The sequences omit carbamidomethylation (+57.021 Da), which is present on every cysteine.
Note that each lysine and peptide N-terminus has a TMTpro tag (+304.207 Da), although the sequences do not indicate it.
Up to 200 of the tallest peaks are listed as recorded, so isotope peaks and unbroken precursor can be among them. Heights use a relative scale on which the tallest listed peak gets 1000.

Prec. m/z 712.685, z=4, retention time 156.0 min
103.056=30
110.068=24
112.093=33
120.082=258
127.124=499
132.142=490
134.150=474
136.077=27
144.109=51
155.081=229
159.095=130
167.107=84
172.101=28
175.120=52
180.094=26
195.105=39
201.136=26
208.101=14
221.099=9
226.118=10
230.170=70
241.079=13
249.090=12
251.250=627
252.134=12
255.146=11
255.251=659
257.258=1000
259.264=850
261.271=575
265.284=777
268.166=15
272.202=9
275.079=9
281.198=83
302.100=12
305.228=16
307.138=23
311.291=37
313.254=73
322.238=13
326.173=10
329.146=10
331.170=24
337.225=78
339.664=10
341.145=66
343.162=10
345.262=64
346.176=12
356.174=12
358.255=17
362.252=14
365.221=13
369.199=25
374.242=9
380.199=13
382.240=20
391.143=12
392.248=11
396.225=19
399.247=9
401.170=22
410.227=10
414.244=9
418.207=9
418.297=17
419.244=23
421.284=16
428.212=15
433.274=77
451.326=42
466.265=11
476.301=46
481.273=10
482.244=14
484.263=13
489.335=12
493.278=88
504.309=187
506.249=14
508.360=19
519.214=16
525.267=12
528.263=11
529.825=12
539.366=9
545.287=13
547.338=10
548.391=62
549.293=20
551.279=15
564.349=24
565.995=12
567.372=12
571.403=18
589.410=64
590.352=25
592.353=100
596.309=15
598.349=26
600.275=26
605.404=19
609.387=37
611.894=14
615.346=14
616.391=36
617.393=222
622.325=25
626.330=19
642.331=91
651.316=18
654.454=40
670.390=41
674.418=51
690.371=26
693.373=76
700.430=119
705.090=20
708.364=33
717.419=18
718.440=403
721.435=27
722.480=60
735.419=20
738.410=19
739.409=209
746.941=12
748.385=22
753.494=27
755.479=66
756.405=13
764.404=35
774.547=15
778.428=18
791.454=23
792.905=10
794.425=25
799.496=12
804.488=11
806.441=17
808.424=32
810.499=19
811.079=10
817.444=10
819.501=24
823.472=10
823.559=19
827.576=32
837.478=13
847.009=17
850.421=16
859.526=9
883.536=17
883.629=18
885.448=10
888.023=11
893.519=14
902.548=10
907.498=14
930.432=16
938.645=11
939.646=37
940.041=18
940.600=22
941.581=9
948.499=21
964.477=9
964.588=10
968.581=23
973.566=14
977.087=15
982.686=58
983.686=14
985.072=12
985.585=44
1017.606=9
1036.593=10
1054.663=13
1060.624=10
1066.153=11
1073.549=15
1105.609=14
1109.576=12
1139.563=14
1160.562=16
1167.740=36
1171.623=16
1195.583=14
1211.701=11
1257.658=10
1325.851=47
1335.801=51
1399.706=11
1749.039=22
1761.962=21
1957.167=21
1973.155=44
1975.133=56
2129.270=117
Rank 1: QALTPPGLQEAINDLVKK (very likely, 90%)
Mods: only the fixed ones; Chemical formula: C110[13C]21H222N26[15N]6O36; Matched intensity: 23%; Bonds covered: 11 of 17; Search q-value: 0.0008; From protein: Phosphoacetylglucosamine mutase (Pgm3, G3GTC9); Protein positions: 470-487; Residues whose order the peaks leave open: G7-L8, E10-D14
Fragment annotation: tag reporter = 127.124, tag reporter = 132.142, tag reporter = 134.150, b1+ = 433.274, y1+ = 451.326, b2+ = 504.309, y4++ = 548.391, a3+ = 589.410, b3+ = 617.393, b4-H2O+ = 700.430, b4+ = 718.440, y9-H2O++ = 810.499, y9++ = 819.501, y10++ = 883.536, y2+ = 883.629, y12++ = 968.581, y3+ = 982.686, y3+ iso1 = 983.686, y10-NH3+ = 1749.039

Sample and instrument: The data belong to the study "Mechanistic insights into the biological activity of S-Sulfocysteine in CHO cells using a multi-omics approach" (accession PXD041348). Organism(s): Cricetulus griseus. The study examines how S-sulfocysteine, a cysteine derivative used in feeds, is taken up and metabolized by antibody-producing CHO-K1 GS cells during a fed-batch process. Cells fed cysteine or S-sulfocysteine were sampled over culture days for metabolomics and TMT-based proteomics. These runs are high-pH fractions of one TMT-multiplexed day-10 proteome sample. Sample conditions: run type: fraction series; strain: CHO-K1 GS; material: cells; extract: tryptic peptides, high pH reversed-phase fraction; fraction: fraction 4. The digesting enzyme was trypsin. MS used: timsTOF Pro.